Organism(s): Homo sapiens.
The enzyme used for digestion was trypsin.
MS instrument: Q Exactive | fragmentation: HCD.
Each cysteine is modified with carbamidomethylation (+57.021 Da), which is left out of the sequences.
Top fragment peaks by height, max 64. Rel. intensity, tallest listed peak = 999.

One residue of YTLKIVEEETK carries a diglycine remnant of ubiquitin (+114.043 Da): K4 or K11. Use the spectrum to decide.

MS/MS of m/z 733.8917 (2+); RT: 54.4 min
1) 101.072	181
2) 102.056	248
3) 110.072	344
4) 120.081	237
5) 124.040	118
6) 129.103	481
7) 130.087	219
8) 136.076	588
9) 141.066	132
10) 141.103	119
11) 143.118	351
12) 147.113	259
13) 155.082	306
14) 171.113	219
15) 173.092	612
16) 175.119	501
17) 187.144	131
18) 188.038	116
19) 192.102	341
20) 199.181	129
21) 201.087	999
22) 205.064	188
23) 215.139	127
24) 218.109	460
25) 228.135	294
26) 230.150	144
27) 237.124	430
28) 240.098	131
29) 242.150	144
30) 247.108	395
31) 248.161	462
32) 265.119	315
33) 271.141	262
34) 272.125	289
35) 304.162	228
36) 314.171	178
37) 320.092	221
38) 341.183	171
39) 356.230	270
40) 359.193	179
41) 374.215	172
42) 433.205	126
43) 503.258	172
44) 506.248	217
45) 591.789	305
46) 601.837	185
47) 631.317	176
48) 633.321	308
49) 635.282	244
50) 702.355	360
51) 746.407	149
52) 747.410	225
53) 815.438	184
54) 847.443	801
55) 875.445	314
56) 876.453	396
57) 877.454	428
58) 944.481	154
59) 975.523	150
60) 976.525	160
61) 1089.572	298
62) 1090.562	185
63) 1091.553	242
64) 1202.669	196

Modification site K4, peptide YTLK[GG]IVEEETK. The modification must be on K4, not on K11, to fit y1 at 147.113, y2 at 248.161 and y7 at 847.443.

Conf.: secure, 99%
Fragment matches:
ion	m/z
E immonium	102.056
y1-H2O	129.103
y1-NH3	130.087
Y immonium	136.076
y1	147.113
y2-H2O	230.150
a2	237.124
b2-H2O	247.108
y2	248.161
b2	265.119
y3-H2O	359.193
y4	506.248
y9^2	601.837
y7	847.443
y8	1089.572
y9	1202.669
Likely also present: VAGM[Oxidation]DVELTVEER, 2+, precursor 732.36. Ions: b2 171.113, y1 175.119, b3 228.135, y2 304.162, y3 433.205, y5 633.321, y6 746.407, y7 875.445